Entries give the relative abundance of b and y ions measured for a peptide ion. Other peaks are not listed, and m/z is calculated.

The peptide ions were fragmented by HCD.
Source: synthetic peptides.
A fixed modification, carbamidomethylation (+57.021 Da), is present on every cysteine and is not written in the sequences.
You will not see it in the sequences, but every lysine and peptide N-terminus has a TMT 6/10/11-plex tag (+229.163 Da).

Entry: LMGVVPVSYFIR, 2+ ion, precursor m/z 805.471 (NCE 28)
175.119	41	y1
288.203	4	y2
343.254	100	b1
435.271	5	y3
474.295	55	b2
531.316	16	b3
598.335	3	y4
630.385	47	b4
685.367	3	y5
729.453	77	b5
881.488	44	y7
925.574	6	b7
980.556	16	y8
1012.606	4	b8
1079.625	4	y9
1136.646	22	y10
1175.670	5	b9
1267.687	25	y11
1322.738	4	b10
1435.822	3	b11

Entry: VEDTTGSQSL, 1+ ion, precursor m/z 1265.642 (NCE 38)
132.102	1	y1
329.239	39	b1
458.281	34	b2
573.308	100	b3
674.356	24	b4
775.404	13	b5
832.425	14	b6
919.457	12	b7
1047.516	7	b8
1134.548	3	b9

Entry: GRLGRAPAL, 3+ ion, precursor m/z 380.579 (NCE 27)
132.102	100	y1
222.150	75	b2++
300.192	33	y3
385.253	25	b5++
420.772	17	b6++
584.352	8	y6
697.436	17	y7

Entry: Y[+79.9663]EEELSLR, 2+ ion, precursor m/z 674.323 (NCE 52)
175.119	100	y1
288.203	13	y2
375.235	11	y3
473.200	41	b1
488.319	16	y4
602.242	37	b2
617.362	6	y5
731.285	45	b3
746.404	3	y6
860.328	26	b4

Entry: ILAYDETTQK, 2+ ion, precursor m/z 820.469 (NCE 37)
343.254	100	b1
376.276	49	y1
456.338	65	b2
504.334	25	y2
527.375	51	b3
605.382	23	y3
690.439	11	b4
706.430	20	y4
805.466	30	b5
835.472	23	y5
934.508	13	b6
950.499	14	y6
1035.556	6	b7
1113.562	11	y7
1136.604	2	b8
1184.600	10	y8
1264.662	2	b9
1297.684	8	y9

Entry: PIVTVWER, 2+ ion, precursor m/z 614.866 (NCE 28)
175.119	100	y1
304.162	4	y2
440.307	22	b2
490.241	6	y3
539.375	18	b3
589.309	4	y4
640.423	21	b4
690.357	15	y5
739.492	40	b5
789.425	11	y6
902.509	7	y7
925.571	14	b6
1054.613	29	b7

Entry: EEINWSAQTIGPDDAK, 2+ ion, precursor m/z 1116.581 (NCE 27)
359.213	12	b1
376.276	21	y1
447.313	86	y2
488.255	23	b2
562.340	36	y3
601.339	24	b3
715.382	26	b4
774.419	25	y5
831.441	100	y6
901.462	25	b5
944.525	19	y7
988.494	21	b6
1045.573	25	y8
1059.531	15	b7
1173.631	12	y9
1187.589	18	b8
1244.668	13	y10
1288.637	13	b9
1331.700	17	y11
1401.721	21	b10
1458.743	6	b11
1517.780	8	y12
1631.823	6	y13
1670.822	4	b13
1785.849	6	b14